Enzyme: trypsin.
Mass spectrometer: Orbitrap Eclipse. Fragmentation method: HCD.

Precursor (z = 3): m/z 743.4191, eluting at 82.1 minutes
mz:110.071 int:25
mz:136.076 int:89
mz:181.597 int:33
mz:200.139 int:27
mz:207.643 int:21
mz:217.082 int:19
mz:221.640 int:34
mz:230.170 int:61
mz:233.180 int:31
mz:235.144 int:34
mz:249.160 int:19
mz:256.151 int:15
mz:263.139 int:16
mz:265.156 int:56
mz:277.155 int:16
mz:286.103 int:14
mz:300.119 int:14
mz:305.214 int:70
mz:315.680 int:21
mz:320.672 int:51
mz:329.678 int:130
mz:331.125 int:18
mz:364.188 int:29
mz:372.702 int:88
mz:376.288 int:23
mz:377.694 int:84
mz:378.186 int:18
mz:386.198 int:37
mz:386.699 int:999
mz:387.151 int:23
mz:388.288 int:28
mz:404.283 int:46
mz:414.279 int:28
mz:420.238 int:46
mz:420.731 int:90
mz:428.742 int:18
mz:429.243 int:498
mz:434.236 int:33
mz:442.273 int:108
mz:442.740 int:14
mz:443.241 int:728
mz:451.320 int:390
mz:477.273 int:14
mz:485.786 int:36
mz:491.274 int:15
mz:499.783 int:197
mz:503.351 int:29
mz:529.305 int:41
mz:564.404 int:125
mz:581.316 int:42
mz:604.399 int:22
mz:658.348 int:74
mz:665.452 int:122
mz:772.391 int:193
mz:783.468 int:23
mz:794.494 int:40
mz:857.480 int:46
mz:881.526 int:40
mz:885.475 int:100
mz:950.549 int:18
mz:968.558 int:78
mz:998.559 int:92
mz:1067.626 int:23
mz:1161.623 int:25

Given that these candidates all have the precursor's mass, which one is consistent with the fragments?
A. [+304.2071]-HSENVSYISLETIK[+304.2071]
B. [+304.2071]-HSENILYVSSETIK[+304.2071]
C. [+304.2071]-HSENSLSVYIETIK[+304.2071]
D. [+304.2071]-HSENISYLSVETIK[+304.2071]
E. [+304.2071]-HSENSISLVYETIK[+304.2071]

Option B: [+304.2071]-HSENILYVSSETIK[+304.2071]. Count the b and y ions that match: 12 for A, 21 for B, 12 for C, 14 for D and 12 for E.

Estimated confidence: very strong
What each peak is: imm(H) at 110.071, imm(Y) at 136.076, int. SE at 217.082, b1^2 at 221.640, int. YV-CO at 235.144, int. LY-CO at 249.160, b2-H2O^2 at 256.151, int. YV at 263.139, b2^2 at 265.156, int. LY at 277.155, intact tag at 305.214, b3-H2O^2 at 320.672, b3^2 at 329.678, int. SEN at 331.125, b4-H2O^2 at 377.694, b4-NH3^2 at 378.186, b4^2 at 386.699, a1 at 414.279, b5-H2O^2 at 434.236, b1 at 442.273, b5^2 at 443.241, y1 at 451.320, b6-NH3^2 at 491.274, b6^2 at 499.783, b2 at 529.305, y2 at 564.404, b7^2 at 581.316, b3 at 658.348, y3 at 665.452, b4 at 772.391, y4 at 794.494, a5 at 857.480, y5 at 881.526, b5 at 885.475, y6-H2O at 950.549, y6 at 968.558, b6 at 998.559, y7 at 1067.626, b7 at 1161.623